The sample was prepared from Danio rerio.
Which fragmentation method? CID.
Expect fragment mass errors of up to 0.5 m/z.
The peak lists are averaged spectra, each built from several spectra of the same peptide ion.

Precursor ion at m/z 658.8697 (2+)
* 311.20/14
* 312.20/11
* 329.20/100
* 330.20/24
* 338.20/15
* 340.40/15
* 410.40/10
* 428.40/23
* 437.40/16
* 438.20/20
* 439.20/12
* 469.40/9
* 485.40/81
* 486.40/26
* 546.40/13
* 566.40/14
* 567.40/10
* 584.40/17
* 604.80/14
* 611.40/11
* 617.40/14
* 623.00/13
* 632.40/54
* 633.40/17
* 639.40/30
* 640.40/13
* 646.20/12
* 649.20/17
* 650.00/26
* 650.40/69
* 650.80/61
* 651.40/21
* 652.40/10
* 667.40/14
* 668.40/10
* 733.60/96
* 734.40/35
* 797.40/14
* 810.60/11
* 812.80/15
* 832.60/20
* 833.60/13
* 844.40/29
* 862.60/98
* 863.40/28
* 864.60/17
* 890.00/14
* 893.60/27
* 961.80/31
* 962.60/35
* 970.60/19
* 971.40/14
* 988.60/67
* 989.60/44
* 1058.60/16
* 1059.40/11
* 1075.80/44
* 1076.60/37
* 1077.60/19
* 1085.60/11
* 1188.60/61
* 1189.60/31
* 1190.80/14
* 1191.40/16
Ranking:
1. KLNVETFGVPGR - 0.99
Modifications: none | Formula: C59H97N17O17 | Calculated mass: 1315.7248 Da | Share of listed intensity explained: 65% | Bond coverage: 10 of 11
Peak identities: y(3) = 329.20, y(8) = 862.60, y(7) = 733.60, y(5) = 485.40, b(9) = 988.60, y(11) = 1188.60, precursor-NH3(2+) = 650.80, y(6) = 632.40, b(9) M+1 = 989.60, y(10) = 1075.80, y(7) M+1 = 734.40, y(9) = 961.80, y(11) M+1 = 1189.60, y(8) M+1 = 863.40, precursor-H2O(2+) = 650.00, y(5) M+1 = 486.40, y(4) = 428.40, b(7) = 832.60, b(9)-H2O = 970.60, b(5) = 584.40, y(6) M+1 = 633.40, b(4)-H2O = 437.40, y(10)-NH3 = 1058.60, b(3)-H2O = 338.20, b(6)-H2O = 667.40, b(5)-H2O = 566.40, b(9)-H2O M+1 = 971.40, y(3)-H2O = 311.20, b(7) M+1 = 833.60, b(10) = 1085.60, y(10)-NH3 M+1 = 1059.40, y(4)-H2O = 410.40